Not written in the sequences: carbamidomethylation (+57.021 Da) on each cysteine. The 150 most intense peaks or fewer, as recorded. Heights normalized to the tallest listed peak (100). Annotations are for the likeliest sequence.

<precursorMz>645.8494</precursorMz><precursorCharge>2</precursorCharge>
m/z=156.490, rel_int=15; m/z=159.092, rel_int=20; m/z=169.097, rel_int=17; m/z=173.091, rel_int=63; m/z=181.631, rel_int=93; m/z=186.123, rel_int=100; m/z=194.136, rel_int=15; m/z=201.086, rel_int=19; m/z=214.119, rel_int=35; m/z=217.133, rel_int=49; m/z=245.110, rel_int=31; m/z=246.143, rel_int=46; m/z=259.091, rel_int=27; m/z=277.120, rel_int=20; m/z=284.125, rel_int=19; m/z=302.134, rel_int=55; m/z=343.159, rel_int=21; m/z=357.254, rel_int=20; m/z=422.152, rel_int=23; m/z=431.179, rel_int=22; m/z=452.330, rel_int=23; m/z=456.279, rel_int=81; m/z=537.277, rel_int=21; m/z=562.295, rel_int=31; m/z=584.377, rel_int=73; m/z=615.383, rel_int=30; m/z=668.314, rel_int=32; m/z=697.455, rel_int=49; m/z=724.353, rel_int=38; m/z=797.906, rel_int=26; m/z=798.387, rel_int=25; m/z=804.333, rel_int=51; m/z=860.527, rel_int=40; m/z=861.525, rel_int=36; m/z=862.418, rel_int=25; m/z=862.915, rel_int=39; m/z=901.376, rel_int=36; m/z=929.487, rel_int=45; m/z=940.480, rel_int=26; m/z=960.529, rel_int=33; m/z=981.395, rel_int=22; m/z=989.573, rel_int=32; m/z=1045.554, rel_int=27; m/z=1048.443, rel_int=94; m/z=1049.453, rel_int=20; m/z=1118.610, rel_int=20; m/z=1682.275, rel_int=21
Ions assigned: 246.143 y2+; 456.279 y4+; 584.377 y5+; 697.455 y6+; 860.527 y7+; 989.573 y8+; 1118.610 y9+; 173.091 b2+; 302.134 b3+; 431.179 b4+; 1045.554 b9+; 284.125 b3-H2O+; 422.152 internal EEY; 861.525 y7+ iso1
Possible sequences:
1. TAEEYLKPIIN | 0.99
Chemical formula: C59H95N13O19 | Precursor error: -1.9 ppm | Share of listed intensity explained: 34% | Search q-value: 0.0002 | Protein match: Phosphoglucomutase 2 (PGM2, P37012) | Protein's organism: Saccharomyces cerevisiae | Termini: one end was not made by the enzyme

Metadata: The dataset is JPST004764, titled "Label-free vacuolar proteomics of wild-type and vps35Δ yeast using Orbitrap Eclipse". Organism of origin: Saccharomyces cerevisiae. The study asks which proteins, especially retromer cargoes, accumulate in the vacuole when the retromer subunit Vps35 is missing. Vacuoles were isolated from wild-type and vps35 deletion budding yeast grown to stationary phase and compared by label-free proteomics. Sample details: strain: BY4741; material: isolated vacuoles; genotype: wild type; time: stationary phase. Digest: trypsin. For these measurements the instrument was Orbitrap Eclipse and fragmentation was done by HCD.